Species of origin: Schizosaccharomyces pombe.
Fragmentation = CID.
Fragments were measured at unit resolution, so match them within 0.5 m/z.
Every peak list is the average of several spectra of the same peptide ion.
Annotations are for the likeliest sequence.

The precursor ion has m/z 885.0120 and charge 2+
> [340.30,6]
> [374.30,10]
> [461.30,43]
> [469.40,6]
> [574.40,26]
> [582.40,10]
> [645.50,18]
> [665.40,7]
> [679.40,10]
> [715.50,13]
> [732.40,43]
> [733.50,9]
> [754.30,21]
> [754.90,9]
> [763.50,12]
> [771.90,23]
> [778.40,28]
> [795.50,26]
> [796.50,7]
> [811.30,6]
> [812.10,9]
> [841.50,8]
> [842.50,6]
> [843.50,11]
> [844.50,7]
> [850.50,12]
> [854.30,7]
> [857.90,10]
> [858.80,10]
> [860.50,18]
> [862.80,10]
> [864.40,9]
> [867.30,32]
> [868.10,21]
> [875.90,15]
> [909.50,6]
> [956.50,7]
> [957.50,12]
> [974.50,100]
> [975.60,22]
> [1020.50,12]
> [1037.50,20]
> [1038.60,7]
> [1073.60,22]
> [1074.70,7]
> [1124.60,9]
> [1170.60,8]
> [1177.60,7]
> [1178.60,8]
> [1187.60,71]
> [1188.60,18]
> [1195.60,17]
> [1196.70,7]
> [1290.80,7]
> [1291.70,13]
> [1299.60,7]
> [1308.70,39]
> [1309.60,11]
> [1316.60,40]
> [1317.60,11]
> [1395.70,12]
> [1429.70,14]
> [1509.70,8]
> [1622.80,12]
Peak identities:
y3 +NLK 374.30
y4 +S 461.30
y5 +L 574.40
y6 +A 645.50
y7 +S 732.40
y8 +Q 860.50
y9 +N 974.50
y10 +V 1073.60
y11 +N 1187.60
y12 +E 1316.60
y13 +L 1429.70
y13++ 715.50
y14++ +L 771.90
b3 +ILL 340.30
b5 +LE 582.40
b7 +NV 795.50
b8 +N 909.50
b9 +Q 1037.50
b10 +S 1124.60
b11 +A 1195.60
b12 +L 1308.70
b13 +S 1395.70
b14 +N 1509.70
b15 +L 1622.80
y8-NH3 843.50
y9-H2O 956.50
y9-NH3 957.50
y11-NH3 1170.60
y12-NH3 1299.60
b6-NH3 679.40
b7-NH3 778.40
b9-NH3 1020.50
b11-H2O 1177.60
b11-NH3 1178.60
b12-H2O 1290.80
b12-NH3 1291.70
p-H2O++ 875.90
y7 iso1 733.50
b7 iso1 796.50
y8-NH3 iso1 844.50
y9 iso1 975.60
b9 iso1 1038.60
y10 iso1 1074.70
y11 iso1 1188.60
b11 iso1 1196.70
b12 iso1 1309.60
y12 iso1 1317.60
Leading candidate: ILLLENVNQSALSNLK
Certainty: almost certain
Calculated monoisotopic mass: 1768.0094 Da
Protein's organism: Schizosaccharomyces pombe